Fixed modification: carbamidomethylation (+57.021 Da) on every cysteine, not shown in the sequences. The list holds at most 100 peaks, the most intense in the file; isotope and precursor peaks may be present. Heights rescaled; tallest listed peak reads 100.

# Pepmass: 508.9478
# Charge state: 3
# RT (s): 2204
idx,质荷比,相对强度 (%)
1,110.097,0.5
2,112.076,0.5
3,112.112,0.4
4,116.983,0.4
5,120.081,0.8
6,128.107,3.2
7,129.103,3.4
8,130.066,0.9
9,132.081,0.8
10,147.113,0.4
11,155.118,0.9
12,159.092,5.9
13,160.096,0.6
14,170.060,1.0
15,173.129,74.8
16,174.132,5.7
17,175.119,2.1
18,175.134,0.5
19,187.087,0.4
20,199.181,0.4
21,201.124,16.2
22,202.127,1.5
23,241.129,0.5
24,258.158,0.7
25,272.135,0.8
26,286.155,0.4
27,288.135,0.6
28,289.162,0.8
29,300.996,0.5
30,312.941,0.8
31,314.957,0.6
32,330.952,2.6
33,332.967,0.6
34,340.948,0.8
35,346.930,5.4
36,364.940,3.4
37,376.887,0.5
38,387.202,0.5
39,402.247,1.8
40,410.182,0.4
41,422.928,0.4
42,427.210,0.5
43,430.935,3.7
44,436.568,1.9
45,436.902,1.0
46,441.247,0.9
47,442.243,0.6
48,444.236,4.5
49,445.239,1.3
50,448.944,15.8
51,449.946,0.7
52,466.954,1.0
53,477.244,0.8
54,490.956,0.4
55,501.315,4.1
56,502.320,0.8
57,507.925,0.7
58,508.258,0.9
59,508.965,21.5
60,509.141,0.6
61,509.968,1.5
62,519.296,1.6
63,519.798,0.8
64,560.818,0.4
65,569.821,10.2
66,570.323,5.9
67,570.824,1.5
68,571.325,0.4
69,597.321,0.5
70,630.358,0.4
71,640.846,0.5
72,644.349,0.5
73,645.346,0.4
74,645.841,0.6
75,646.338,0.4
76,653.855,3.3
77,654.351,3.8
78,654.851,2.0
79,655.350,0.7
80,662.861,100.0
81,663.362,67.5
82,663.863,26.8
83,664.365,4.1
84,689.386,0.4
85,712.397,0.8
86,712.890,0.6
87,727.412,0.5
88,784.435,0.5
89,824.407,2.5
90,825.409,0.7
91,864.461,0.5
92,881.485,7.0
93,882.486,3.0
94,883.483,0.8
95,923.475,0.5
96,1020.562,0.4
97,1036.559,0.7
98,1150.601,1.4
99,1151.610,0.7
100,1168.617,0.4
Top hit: TVWTRPGPEVLNR - near certain, 99%
Modifications: none
Molecular formula: C68H109N21O19
Theoretical neutral mass: 1523.8209 Da
Precursor error: +0.5 ppm
Matched intensity: 80%
Organism: Homo sapiens
Neutral mass: 1523.822 Da
Residues whose order the peaks leave open: none
Peak assignments: y1+ = 175.119, y2+ = 289.162, y3+ = 402.247, y4+ = 501.315, y5+ = 630.358, y6+ = 727.412, y7+ = 784.435, y8+ = 881.485, y8++ = 441.247, y9++ = 519.296, y10++ = 569.821, y11++ = 662.861, y11+++ = 442.243, y12++ = 712.397, b2+ = 201.124, b3+ = 387.202, b5+ = 644.349, y2-NH3+ = 272.135, y8-NH3+ = 864.461, y9-NH3+ = 1020.562, y10-H2O++ = 560.818, y11-H2O++ = 653.855, y11-NH3++ = 654.351, a2+ = 173.129, int(TR) = 258.158, int(VW) = 286.155, int(WT) = 288.135, int(WTR) = 444.236, imm. W = 159.092, imm. W isotope = 160.096, a2+ isotope = 174.132, a2+ 2nd isotope = 175.134, b2+ isotope = 202.127, int(WTR) isotope = 445.239, y4+ isotope = 502.320, y9++ isotope = 519.798, y10++ isotope = 570.323, y10++ 2nd isotope = 570.824, y10++ 3rd isotope = 571.325, y11-NH3++ isotope = 654.851, y11-NH3++ 2nd isotope = 655.350, y11++ isotope = 663.362, y11++ 2nd isotope = 663.863, y11++ 3rd isotope = 664.365, y8+ isotope = 882.486, y8+ 2nd isotope = 883.483

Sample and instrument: Species of origin: Homo sapiens. Fragmented using HCD.